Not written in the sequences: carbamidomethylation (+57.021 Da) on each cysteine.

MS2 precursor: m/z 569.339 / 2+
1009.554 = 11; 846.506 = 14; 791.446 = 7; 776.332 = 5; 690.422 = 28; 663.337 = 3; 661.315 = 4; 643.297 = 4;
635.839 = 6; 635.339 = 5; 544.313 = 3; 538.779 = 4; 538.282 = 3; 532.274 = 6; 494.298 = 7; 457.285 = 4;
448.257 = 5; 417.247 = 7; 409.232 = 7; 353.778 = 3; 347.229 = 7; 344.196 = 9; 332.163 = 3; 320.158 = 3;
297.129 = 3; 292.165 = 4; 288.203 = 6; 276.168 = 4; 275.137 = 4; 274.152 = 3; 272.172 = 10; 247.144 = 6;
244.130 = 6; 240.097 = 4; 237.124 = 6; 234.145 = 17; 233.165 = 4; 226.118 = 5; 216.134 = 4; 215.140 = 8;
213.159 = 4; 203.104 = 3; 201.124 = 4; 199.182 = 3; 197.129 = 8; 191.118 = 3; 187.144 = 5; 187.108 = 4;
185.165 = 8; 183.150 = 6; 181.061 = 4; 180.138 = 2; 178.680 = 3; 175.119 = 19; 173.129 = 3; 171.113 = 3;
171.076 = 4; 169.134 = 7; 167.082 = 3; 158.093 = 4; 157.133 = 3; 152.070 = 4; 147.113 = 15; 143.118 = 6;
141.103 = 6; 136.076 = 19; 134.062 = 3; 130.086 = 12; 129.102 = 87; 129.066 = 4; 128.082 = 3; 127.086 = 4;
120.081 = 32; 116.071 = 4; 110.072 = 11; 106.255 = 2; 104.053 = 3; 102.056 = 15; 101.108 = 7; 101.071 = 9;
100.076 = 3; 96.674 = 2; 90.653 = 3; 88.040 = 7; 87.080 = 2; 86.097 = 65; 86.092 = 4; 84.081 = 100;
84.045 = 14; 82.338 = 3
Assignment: KYGVPVFISK
How sure: 0.99
Monoisotopic mass: 1136.6594 Da
Share of listed intensity explained: 57%
Cleavages seen: 6 of 9
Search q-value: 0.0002
Organism: Anaerostipes caccae
Order taken from the database: K1-Y2, G3-V4, P5-V6
Fragment ions: 84.081 (immonium K-17), 129.102 (y1-18), 86.097 (immonium L/I), 120.081 (immonium F), 690.422 (y6), 136.076 (immonium Y), 234.145 (y2), 147.113 (y1), 846.506 (y8), 130.086 (y1-17), 344.196 (int. PVF), 791.446 (b7), 101.108 (a1), 494.298 (y4), 347.229 (y3), 448.257 (b4), 457.285 (int. PVFI), 216.134 (y2-18), 292.165 (b2), 275.137 (b2-17), 332.163 (b3-17), 544.313 (int. PVFIS), 274.152 (b2-18), 320.158 (int. YGV)

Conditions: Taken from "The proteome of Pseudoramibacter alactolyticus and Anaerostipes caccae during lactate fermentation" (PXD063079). The study covers Anaerostipes caccae and Pseudoramibacter alactolyticus. Conditions of this sample: material: cells; time: mid-exponential phase. The proteins underwent trypsin digestion. The instrument was Q Exactive, and the fragmentation method was HCD.